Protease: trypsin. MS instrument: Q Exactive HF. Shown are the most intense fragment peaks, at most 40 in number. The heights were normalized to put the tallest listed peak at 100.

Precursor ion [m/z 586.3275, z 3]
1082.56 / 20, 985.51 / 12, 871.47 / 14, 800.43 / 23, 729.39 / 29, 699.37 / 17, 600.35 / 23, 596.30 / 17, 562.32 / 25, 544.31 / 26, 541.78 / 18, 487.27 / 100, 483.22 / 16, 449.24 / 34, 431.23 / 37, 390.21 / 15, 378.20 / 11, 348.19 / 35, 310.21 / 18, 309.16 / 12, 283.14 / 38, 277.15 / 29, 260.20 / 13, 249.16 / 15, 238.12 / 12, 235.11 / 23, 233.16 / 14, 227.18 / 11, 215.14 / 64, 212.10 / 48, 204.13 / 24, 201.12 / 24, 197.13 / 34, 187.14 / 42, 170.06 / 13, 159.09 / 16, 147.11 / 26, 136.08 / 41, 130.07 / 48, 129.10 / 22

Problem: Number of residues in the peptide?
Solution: Its length is 16 residues.

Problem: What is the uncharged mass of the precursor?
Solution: By the relation M = (m/z − 1.00728) × 3, M is 1755.961 Da.

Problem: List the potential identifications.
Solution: ITIYAIPNAAELPWGK
Confidence: 99%

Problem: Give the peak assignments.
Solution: y1+ (147.11), y2+ (204.13), y3+ (390.21), y4+ (487.27), y5+ (600.35), y6+ (729.39), y7+ (800.43), y8+ (871.47), y9+ (985.51), y10+ (1082.56), y10++ (541.78), b2+ (215.14), b5+ (562.32), y1-H2O+ (129.10), b2-H2O+ (197.13), b3-H2O+ (310.21), b5-H2O+ (544.31), a2+ (187.14), internal PN (212.10), internal YA (235.11), internal IY-CO (249.16), internal IY (277.15), internal PNA (283.14), internal IYA (348.19), internal TIY (378.20), internal TIYA (449.24), internal PNAAE (483.22), internal PNAAEL (596.30), imm Y (136.08), imm W (159.09)

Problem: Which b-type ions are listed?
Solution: b2 and b5.

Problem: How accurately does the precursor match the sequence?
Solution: Against the calculated m/z of 586.3259, the error is +2.7 ppm.

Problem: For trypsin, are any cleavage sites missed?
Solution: None.

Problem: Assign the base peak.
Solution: m/z 487.27 represents y4+, namely the last 4 residues (PWGK), charge 1+.